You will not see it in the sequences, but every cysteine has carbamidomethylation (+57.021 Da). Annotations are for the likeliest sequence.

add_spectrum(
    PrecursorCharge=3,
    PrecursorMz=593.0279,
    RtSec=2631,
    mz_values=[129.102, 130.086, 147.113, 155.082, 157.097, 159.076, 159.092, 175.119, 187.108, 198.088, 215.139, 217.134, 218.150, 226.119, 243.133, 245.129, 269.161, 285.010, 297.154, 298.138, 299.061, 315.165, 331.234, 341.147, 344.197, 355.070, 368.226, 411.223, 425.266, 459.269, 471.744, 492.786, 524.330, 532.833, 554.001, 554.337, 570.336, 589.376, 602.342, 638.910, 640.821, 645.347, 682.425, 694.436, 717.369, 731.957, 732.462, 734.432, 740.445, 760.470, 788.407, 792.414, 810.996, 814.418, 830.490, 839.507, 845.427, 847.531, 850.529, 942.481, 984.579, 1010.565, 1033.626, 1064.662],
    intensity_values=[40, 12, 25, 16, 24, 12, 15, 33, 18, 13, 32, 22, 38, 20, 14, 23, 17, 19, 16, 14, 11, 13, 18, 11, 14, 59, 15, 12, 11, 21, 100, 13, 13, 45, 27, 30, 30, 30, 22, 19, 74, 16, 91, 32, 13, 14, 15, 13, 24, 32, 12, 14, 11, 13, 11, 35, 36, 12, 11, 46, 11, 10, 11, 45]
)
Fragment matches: 147.113: y1, 218.150: y2, 331.234: y3, 1064.662: y10, 532.833: y10 2+, 589.376: y11 2+, 638.910: y12 2+, 682.425: y13 2+, 731.957: y14 2+, 760.470: y15 2+, 810.996: y16 2+, 839.507: y17 2+, 157.097: b2, 315.165: b4, 130.086: y1-NH3, 297.154: b4-H2O, 129.102: a2, 732.462: y14 2+ isotope
First choice: VGTGVSVLPGRNPVLLAK (99%)
Formula: C80H141N23O22
Calculated monoisotopic mass: 1776.0622 Da
Explained intensity: 34%
Bonds covered: 11 of 17
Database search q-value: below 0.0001
Organism: Frankia alni
Observed mass: 1776.062 Da
Order taken from the database: P9-L15

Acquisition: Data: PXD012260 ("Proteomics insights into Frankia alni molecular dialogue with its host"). Source species: Frankia alni ACN14a. The sample: strain: ACN14a. Proteolysis was carried out with trypsin. MS instrument: Q Exactive.